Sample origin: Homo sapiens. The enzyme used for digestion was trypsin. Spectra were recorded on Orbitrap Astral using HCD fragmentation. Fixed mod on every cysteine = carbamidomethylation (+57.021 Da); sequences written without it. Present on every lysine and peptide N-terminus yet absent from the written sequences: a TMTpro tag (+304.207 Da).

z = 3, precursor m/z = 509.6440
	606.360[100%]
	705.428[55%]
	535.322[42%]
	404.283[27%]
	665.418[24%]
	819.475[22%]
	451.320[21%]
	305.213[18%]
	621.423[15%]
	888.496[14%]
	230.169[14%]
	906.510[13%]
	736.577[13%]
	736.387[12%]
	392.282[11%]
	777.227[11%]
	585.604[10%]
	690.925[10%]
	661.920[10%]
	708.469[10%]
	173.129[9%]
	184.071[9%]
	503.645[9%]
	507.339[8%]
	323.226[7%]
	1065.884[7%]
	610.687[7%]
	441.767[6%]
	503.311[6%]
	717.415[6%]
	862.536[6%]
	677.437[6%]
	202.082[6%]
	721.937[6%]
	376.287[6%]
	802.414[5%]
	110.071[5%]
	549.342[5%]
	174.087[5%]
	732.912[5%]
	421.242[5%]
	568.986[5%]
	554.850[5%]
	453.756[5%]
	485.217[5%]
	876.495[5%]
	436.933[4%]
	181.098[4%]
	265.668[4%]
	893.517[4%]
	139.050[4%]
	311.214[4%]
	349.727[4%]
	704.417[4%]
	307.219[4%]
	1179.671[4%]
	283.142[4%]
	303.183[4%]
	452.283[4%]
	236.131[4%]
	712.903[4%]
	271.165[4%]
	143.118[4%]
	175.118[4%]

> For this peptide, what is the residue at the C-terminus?
K, lysine.

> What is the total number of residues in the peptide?
The peptide has 9 residues.

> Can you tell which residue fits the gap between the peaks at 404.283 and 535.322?
Between the peaks lies a gap of 131.039, matching methionine (M), for which the residue mass is 131.040.

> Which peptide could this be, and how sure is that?
1) VMAVNSIGK | 99%

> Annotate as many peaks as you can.
174.087 is internal NS-CO, 184.071 is internal NS-H2O, 202.082 is internal NS, 305.213 is whole tag, 311.214 is y_3++, 376.287 is a_1+, 404.283 is b_1+, 451.320 is y_1+, 452.283 is y_6-H2O++, 503.645 is p-H2O+++, 535.322 is b_2+, 606.360 is b_3+, 621.423 is y_3+, 677.437 is a_4+, 705.428 is b_4+, 819.475 is b_5+, 888.496 is b_6-H2O+, 906.510 is b_6+

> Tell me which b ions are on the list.
b1, b2, b3, b4, b5 and b6.

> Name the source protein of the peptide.
Neuronal cell adhesion molecule (NRCAM, Q92823), residues 721 to 729.

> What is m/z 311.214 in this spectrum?
The peak at m/z 311.214 belongs to y_3++, i.e. the last 3 residues (IGK), charge 2+.

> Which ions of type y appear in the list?
y1 and y3.